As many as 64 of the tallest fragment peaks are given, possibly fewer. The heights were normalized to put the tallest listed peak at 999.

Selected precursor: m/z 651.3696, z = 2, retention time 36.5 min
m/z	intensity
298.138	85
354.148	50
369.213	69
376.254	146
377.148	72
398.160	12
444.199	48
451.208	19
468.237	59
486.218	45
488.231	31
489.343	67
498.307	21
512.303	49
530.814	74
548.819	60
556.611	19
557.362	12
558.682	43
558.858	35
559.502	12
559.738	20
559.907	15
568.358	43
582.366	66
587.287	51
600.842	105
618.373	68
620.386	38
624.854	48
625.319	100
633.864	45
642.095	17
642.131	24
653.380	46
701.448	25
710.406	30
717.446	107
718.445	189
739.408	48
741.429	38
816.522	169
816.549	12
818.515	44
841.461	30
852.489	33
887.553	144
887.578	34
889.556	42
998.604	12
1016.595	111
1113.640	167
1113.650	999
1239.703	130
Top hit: TSPEAVVELTKK - very high, 99%
Chemical formula: C57H100N14O20
Calculated mass: 1300.7238 Da
Precursor mass error: +0.6 ppm
Bond coverage: 9 of 11
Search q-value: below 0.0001
Source protein: Penicillin-binding protein 1A (mrcA, Q8KRN9)
Protein positions: 537-548
Protein's organism: Flavobacterium johnsoniae
Residues the ladder does not order: T10-K12
Labelled peaks:
  298.138 internal-PEA
  376.254 y3
  486.218 b5
  489.343 y4
  548.819 y10-NH3 2+
  600.842 y11 2+
  618.373 y5
  625.319 internal-PEAVVE
  717.446 y6
  816.522 y7
  887.553 y8
  1016.595 y9
  1113.650 y10

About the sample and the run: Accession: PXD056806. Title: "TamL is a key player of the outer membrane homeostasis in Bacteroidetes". The analysed material came from Flavobacterium johnsoniae. The sample: medium: CYE medium. The sample was digested using trypsin. These spectra were measured on timsTOF Pro.